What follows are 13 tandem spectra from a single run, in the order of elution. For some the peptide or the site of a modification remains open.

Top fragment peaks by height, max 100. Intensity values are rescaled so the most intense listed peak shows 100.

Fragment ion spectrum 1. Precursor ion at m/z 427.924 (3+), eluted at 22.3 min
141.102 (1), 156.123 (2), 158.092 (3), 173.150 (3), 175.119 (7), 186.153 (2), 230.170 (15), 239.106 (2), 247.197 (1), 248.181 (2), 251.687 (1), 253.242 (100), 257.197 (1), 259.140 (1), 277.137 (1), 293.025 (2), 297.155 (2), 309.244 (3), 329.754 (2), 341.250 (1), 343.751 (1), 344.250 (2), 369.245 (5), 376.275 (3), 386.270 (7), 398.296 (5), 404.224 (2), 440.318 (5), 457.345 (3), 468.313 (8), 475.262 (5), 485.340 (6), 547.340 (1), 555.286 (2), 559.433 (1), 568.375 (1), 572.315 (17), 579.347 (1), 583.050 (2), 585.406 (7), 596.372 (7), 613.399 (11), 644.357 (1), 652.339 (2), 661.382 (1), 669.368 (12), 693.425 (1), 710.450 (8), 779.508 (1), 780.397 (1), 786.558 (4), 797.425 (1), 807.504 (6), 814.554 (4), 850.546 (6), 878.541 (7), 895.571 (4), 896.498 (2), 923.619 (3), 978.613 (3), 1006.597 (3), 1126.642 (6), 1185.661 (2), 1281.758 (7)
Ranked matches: {"[+229.1629]-RVQPPAQTR": 0.99}
Matched intensity: 47%; Backbone bonds with an ion: 8 of 8; Neutral mass: 1280.750 Da
Ion assignments: {"y1": 175.12, "y3": 404.22, "y4": 475.26, "y5": 572.32, "y6": 669.37, "y7": 797.43, "y8": 896.50, "b1": 386.27, "b2": 485.34, "b3": 613.40, "b4": 710.45, "b5": 807.50, "b6": 878.54, "b7": 1006.60, "y1-17": 158.09, "y2-17": 259.14, "y5-17": 555.29, "y6-17": 652.34, "y7-17": 780.40, "b2-17": 468.31, "b3-17": 596.37, "b4-17": 693.43, "a2": 457.35, "a3": 585.41, "a5": 779.51, "a6": 850.55, "parent": 1281.76, "int. PAQ": 297.16, "cleaved tag": 230.17}

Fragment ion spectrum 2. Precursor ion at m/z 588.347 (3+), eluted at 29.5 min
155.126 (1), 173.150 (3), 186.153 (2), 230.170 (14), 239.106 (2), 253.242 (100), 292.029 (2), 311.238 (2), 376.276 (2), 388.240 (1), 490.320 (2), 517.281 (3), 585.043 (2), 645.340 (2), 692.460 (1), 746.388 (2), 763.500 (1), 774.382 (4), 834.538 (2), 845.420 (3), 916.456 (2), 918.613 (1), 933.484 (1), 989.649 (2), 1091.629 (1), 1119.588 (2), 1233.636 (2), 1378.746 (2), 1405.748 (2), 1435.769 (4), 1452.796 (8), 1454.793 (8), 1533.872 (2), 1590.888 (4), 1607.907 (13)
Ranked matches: {"[+229.1629]-GTEQEAAK[+229.1629]NK[+229.1629]": 0.90}
Matched intensity: 19%; Backbone bonds with an ion: 8 of 9; Neutral mass: 1762.019 Da
Ion assignments: {"y1": 376.28, "y2": 490.32, "y4": 918.61, "y5": 989.65, "b2": 388.24, "b3": 517.28, "b4": 645.34, "b5": 774.38, "b6": 845.42, "b7": 916.46, "a5": 746.39, "cleaved tag": 230.17}

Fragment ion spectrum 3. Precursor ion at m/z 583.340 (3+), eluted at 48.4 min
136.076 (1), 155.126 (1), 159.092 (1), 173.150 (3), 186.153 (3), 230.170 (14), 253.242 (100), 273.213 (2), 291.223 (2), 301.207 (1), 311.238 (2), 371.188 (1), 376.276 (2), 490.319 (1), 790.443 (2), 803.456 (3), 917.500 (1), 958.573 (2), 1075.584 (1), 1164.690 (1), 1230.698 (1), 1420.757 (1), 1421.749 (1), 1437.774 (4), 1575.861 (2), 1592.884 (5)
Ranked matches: {"[+229.1629]-AANK[+229.1629]DNWNK[+229.1629]": 0.85}
Matched intensity: 16%; Backbone bonds with an ion: 4 of 8; Neutral mass: 1746.998 Da
Ion assignments: {"y1": 376.28, "y2": 490.32, "y4": 790.44, "b1": 301.21, "b5": 958.57, "a1": 273.21, "immonium W": 159.09, "cleaved tag": 230.17}

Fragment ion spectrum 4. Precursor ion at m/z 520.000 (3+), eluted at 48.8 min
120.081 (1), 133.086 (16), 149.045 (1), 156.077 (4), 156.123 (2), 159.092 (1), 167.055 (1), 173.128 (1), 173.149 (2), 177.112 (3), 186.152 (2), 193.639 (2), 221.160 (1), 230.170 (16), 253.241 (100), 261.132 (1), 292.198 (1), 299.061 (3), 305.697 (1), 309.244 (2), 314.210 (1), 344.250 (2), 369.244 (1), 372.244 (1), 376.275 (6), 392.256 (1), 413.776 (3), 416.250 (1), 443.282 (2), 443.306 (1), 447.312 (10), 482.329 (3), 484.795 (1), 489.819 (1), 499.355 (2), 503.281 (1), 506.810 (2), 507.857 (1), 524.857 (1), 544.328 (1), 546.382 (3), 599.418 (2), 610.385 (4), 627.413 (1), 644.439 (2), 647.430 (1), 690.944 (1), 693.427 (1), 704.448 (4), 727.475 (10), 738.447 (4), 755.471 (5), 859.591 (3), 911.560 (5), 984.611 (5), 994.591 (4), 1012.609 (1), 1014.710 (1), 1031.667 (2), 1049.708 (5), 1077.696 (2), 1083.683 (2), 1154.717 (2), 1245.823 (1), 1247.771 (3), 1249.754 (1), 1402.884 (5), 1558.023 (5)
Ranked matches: {"[+229.1629]-RLQQVGTVAK[+229.1629]": 0.99}
Matched intensity: 32%; Backbone bonds with an ion: 9 of 9; Neutral mass: 1556.978 Da
Ion assignments: {"y1": 376.28, "y2": 447.31, "y3": 546.38, "y4": 647.43, "y5": 704.45, "b1(2+)": 193.64, "b2": 499.36, "b3": 627.41, "b3(2+)": 314.21, "b4": 755.47, "b6": 911.56, "b7": 1012.61, "b7(2+)": 506.81, "y9-18": 1154.72, "b2-17": 482.33, "b3-17": 610.39, "b3-17(2+)": 305.70, "b4-17": 738.45, "b7-18": 994.59, "a3": 599.42, "a4": 727.48, "a7": 984.61, "cleaved tag": 230.17}

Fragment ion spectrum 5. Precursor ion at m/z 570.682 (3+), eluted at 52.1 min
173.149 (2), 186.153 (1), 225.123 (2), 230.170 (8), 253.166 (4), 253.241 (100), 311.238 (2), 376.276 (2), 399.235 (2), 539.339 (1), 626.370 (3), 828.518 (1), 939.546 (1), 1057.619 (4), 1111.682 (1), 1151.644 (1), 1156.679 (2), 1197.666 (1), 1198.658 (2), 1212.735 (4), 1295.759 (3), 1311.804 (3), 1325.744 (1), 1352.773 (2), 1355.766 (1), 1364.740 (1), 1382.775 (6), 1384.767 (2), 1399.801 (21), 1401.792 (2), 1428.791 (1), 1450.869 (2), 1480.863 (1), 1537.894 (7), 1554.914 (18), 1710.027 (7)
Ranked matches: {"[+42.0106]-SIRVTQK[+229.1629]SYK[+229.1629]": 0.90}
Matched intensity: 16%; Backbone bonds with an ion: 6 of 9; Neutral mass: 1709.024 Da
Ion assignments: {"y1": 376.28, "y2": 539.34, "y3": 626.37, "y5": 1111.68, "y6": 1212.74, "y7": 1311.80, "b3": 399.24, "y8-17": 1450.87, "b2-18": 225.12, "parent": 1710.03, "cleaved tag": 230.17}

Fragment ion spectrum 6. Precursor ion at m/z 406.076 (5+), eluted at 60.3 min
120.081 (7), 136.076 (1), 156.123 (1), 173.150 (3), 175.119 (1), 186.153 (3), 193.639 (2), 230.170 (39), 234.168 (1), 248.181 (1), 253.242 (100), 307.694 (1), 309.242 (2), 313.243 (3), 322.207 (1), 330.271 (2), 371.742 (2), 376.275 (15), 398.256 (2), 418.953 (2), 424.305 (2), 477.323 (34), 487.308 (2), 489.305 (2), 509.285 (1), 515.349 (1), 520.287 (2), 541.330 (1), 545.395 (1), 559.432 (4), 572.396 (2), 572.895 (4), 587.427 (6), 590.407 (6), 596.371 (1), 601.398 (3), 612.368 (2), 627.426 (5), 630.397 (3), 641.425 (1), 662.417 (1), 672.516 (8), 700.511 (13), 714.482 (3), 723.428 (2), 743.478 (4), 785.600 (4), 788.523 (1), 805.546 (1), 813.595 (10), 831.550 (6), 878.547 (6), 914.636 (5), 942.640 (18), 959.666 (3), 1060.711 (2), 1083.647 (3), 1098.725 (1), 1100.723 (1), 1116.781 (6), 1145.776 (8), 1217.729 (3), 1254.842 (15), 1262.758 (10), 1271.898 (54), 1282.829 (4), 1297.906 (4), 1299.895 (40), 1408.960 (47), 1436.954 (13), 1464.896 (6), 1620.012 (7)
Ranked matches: {"[+229.1629]-K[+229.1629]LLEK[+229.1629]HITK[+229.1629]": 0.98}
Matched intensity: 54%; Backbone bonds with an ion: 8 of 8; Neutral mass: 2025.344 Da
Ion assignments: {"y1": 376.28, "y2": 477.32, "y3": 590.41, "b1": 587.43, "b2": 700.51, "b3": 813.60, "b4": 942.64, "b5": 1299.90, "b6": 1436.95, "y3-18": 572.40, "a1": 559.43, "a2": 672.52, "a3": 785.60, "a5": 1271.90, "a6": 1408.96, "cleaved tag": 230.17}

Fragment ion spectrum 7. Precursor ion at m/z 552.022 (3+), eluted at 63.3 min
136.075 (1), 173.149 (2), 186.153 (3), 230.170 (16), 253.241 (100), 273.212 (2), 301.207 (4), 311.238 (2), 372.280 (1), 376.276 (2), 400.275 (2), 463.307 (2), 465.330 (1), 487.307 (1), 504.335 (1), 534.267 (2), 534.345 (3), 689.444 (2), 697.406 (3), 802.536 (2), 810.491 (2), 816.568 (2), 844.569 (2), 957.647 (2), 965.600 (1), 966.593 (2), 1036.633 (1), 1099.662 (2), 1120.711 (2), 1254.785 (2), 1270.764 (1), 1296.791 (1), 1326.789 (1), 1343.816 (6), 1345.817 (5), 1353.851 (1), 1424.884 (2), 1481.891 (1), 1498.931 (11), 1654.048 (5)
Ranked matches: {"[+229.1629]-AVSK[+229.1629]LYASK[+229.1629]": 0.99}
Matched intensity: 27%; Backbone bonds with an ion: 8 of 8; Neutral mass: 1653.044 Da
Ion assignments: {"y1": 376.28, "y2": 463.31, "y3": 534.35, "y4": 697.41, "y5": 810.49, "y7": 1254.79, "y8": 1353.85, "b1": 301.21, "b2": 400.28, "b3": 487.31, "b4": 844.57, "b5": 957.65, "b6": 1120.71, "a1": 273.21, "a2": 372.28, "a4": 816.57, "parent": 1654.05, "immonium Y": 136.08, "cleaved tag": 230.17}

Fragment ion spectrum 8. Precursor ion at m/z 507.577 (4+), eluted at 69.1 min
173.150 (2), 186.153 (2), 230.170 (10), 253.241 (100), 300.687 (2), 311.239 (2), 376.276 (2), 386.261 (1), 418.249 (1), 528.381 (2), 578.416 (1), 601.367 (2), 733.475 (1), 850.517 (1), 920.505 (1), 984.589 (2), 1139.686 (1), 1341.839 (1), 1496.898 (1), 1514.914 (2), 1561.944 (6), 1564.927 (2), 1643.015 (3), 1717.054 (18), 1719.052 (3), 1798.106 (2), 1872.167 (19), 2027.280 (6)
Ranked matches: {"[+229.1629]-STIK[+229.1629]FQMK[+229.1629]K[+229.1629]": 0.90}
Matched intensity: 11%; Backbone bonds with an ion: 3 of 8; Neutral mass: 2026.279 Da
Ion assignments: {"y1": 376.28, "y5": 1139.69, "b2": 418.25, "parent": 2027.28, "cleaved tag": 230.17}

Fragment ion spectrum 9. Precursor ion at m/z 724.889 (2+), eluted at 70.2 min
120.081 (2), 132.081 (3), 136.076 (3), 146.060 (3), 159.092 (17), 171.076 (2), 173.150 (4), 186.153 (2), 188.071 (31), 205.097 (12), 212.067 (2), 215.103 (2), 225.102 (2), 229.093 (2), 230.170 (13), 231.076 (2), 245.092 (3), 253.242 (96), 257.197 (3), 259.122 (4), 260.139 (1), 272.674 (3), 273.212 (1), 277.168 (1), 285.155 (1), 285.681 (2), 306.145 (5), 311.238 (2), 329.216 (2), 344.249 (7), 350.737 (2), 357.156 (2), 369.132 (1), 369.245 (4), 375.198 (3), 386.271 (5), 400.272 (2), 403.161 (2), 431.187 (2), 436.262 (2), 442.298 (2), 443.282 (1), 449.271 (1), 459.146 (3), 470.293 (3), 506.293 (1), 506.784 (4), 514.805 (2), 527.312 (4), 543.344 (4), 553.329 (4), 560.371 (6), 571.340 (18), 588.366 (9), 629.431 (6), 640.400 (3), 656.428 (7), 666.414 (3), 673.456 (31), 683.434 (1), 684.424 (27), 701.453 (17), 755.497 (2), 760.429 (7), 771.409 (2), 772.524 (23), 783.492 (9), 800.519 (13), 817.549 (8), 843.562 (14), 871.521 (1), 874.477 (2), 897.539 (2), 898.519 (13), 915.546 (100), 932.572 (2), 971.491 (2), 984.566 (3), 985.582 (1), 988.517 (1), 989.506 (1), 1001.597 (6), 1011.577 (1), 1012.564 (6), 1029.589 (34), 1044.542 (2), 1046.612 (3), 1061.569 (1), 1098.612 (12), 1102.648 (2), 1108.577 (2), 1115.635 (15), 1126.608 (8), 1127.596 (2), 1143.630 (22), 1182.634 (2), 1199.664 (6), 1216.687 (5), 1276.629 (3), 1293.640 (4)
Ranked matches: not identified
Neutral mass: 1447.763 Da

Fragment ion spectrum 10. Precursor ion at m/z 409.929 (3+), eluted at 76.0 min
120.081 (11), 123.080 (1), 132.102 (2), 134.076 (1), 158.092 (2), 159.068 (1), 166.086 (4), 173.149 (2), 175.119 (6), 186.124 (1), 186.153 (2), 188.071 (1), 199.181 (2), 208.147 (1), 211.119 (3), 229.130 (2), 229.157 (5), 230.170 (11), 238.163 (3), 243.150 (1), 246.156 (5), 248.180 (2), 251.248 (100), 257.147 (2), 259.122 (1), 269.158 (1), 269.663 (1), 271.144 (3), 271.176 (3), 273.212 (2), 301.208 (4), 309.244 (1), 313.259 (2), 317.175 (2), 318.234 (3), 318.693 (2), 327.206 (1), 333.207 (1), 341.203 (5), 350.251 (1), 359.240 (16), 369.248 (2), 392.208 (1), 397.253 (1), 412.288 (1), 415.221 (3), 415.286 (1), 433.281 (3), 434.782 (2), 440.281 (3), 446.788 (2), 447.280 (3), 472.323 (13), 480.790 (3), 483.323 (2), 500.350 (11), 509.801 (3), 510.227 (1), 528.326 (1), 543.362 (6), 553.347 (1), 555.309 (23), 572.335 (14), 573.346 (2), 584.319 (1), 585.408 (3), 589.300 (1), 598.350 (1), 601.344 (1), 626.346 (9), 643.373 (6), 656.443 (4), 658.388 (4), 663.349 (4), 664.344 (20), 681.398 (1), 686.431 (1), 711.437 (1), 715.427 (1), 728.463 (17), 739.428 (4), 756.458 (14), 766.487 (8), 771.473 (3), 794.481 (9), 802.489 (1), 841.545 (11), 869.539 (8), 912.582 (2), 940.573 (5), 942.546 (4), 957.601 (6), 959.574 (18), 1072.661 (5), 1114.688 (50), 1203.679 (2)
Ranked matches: {"[+229.1629]-ARDLALAIR": 0.99}
Matched intensity: 32%; Backbone bonds with an ion: 8 of 8; Neutral mass: 1226.765 Da
Ion assignments: {"y1": 175.12, "y3": 359.24, "y4": 472.32, "y5": 543.36, "y6": 656.44, "y7": 771.47, "b1": 301.21, "b2(2+)": 229.16, "b3": 572.34, "b5": 756.46, "b6": 869.54, "b7": 940.57, "y1-17": 158.09, "y2-17": 271.18, "b2-17": 440.28, "b3-17": 555.31, "b5-17": 739.43, "a1": 273.21, "a5": 728.46, "a6": 841.55, "a7": 912.58, "int. LALA": 369.25, "cleaved tag": 230.17}

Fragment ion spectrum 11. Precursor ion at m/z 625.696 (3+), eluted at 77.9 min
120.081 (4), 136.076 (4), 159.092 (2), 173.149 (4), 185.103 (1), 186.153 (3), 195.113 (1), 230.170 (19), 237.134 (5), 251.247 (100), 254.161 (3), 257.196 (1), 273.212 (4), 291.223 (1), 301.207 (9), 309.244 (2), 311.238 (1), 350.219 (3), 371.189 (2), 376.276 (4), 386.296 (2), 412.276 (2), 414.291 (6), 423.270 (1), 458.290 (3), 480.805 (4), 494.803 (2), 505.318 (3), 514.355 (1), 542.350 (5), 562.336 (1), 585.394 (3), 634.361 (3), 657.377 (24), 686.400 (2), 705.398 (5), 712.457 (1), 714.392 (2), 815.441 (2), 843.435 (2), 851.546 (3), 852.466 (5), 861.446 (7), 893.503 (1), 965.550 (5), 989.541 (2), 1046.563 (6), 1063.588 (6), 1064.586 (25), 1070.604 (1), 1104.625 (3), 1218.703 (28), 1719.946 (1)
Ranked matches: {"[+229.1629]-AIQDPRLFAEEK[+229.1629]": 0.99}
Matched intensity: 39%; Backbone bonds with an ion: 10 of 11; Neutral mass: 1874.066 Da
Ion assignments: {"y1": 376.28, "y2": 505.32, "y3": 634.36, "y4": 705.40, "y5": 852.47, "y6": 965.55, "y8": 1218.70, "b1": 301.21, "b2": 414.29, "b3": 542.35, "b4": 657.38, "y7-17": 1104.63, "b6-17": 893.50, "a1": 273.21, "a2": 386.30, "a3": 514.36, "int. PRLFAE": 714.39, "immonium F": 120.08, "cleaved tag": 230.17}

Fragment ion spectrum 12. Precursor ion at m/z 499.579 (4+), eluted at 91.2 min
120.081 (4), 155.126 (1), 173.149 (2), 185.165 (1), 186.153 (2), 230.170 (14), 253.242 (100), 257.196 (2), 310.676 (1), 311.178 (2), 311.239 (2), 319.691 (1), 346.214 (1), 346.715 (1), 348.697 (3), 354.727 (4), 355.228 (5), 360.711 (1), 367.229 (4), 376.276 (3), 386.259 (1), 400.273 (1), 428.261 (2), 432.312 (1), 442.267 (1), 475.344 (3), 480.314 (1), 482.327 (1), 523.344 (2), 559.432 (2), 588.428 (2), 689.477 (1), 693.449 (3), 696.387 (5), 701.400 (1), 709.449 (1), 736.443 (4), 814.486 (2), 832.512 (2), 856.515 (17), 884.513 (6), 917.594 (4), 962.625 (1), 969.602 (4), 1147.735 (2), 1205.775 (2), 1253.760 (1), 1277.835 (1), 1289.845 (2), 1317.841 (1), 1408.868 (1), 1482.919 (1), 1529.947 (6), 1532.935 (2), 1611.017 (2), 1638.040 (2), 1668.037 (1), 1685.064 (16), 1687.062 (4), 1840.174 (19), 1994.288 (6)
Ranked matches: {"[+229.1629]-K[+229.1629]MGGIK[+229.1629]GLFK[+229.1629]": 0.90}
Matched intensity: 11%; Backbone bonds with an ion: 6 of 9; Neutral mass: 1994.287 Da
Ion assignments: {"y1": 376.28, "y2": 523.34, "y4": 693.45, "y8": 1277.84, "y9": 1408.87, "b4": 832.51, "a1": 559.43, "immonium F": 120.08, "cleaved tag": 230.17}

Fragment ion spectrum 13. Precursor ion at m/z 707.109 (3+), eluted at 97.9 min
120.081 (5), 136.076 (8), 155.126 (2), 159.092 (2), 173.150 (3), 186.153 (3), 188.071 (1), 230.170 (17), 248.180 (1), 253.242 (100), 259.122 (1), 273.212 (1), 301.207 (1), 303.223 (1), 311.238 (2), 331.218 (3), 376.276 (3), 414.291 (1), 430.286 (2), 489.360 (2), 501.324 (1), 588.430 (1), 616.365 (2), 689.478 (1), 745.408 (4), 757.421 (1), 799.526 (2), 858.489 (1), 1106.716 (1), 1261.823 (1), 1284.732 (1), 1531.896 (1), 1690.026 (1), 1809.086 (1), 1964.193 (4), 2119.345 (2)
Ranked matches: {"[+229.1629]-TVWEISQK[+229.1629]TVLK[+229.1629]": 0.90}
Matched intensity: 23%; Backbone bonds with an ion: 9 of 11; Neutral mass: 2118.305 Da
Ion assignments: {"y1": 376.28, "y2": 489.36, "y3": 588.43, "y4": 689.48, "y7": 1261.82, "y10": 1690.03, "b1": 331.22, "b2": 430.29, "b3": 616.37, "b4": 745.41, "b5": 858.49, "b9": 1531.90, "a1": 303.22, "immonium W": 159.09, "cleaved tag": 230.17}

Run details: The sample comes from Homo sapiens. Sample details: material: colon tissue (tumor and matched normal adjacent tissue); clinical group: colorectal cancer patient; extract: MHC class I immunoprecipitation (W6/32); tmt channels: normal adjacent tissue (126) and tumor (127N). Cleavage enzyme: trypsin. Acquired on Orbitrap Exploris 480.